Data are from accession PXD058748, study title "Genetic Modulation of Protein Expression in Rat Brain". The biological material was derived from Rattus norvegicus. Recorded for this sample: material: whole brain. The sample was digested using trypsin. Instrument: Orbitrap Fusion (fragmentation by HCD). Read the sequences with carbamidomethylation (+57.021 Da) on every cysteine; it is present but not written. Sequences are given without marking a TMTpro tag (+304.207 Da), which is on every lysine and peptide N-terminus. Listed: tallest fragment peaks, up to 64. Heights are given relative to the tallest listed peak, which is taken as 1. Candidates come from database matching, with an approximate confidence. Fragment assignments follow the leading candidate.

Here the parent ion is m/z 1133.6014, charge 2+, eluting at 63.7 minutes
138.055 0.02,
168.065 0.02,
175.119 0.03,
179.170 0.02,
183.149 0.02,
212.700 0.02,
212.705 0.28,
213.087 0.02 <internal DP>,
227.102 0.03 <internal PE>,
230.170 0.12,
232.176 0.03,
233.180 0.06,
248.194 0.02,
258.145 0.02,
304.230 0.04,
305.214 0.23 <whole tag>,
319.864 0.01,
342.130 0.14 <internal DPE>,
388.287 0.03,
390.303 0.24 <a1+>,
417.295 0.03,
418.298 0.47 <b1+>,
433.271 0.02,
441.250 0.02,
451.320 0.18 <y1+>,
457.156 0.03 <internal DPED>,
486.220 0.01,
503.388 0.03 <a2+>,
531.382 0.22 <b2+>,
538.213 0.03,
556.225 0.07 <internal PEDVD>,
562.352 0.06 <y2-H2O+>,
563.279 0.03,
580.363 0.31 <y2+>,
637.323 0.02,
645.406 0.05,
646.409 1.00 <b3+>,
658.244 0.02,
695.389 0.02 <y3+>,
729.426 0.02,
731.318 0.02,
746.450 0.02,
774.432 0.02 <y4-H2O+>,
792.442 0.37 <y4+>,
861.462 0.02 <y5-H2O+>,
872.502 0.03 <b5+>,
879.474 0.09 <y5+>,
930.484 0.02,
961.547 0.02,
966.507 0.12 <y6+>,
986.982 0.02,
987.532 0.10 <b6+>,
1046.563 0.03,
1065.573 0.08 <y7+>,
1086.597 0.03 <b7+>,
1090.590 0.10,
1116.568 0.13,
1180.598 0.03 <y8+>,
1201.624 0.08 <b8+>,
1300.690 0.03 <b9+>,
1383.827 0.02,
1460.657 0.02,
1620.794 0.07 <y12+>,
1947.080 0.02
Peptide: LLDPEDVDVSSPDEK (99%)
Formula: C86[13C]14H162N18[15N]4O36
Calculated mass: 2265.1873 Da
Mass error: +0.4 ppm
Share of listed intensity explained: 75%
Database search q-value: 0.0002
Protein match: Dystonin (Dst, A0A8I5ZQD4)
Organism: Rattus norvegicus
Order taken from the database: P4-E5